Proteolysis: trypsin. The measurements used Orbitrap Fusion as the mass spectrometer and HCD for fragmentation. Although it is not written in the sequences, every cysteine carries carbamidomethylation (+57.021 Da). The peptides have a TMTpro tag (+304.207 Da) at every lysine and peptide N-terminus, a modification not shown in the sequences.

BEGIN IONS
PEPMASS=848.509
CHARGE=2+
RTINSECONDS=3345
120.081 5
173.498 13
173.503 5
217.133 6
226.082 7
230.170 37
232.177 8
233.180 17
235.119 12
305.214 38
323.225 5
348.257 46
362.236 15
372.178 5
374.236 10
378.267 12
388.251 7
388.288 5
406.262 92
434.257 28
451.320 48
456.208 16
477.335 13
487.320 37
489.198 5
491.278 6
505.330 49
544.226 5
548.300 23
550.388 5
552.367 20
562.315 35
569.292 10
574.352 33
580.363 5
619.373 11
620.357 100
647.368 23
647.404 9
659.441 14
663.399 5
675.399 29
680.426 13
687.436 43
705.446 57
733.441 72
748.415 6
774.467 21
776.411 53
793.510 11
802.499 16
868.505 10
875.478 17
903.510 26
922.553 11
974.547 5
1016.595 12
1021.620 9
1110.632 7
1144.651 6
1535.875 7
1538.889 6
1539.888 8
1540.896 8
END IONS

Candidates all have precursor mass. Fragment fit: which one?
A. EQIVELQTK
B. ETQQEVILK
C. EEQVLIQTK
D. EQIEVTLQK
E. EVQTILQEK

Candidate A: EQIVELQTK. Totals of matched b and y ions: 13 for A, 2 for B, 8 for C, 7 for D and 3 for E.

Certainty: 0.99
Peak assignments: 305.214 is whole tag, 388.251 is y4-H2O^2, 406.262 is a1, 434.257 is b1, 451.320 is y1, 552.367 is y2, 562.315 is b2, 647.404 is a3, 663.399 is y3-NH3, 675.399 is b3, 680.426 is y3, 774.467 is b4, 793.510 is y4, 903.510 is b5, 922.553 is y5, 1016.595 is b6, 1021.620 is y6, 1144.651 is b7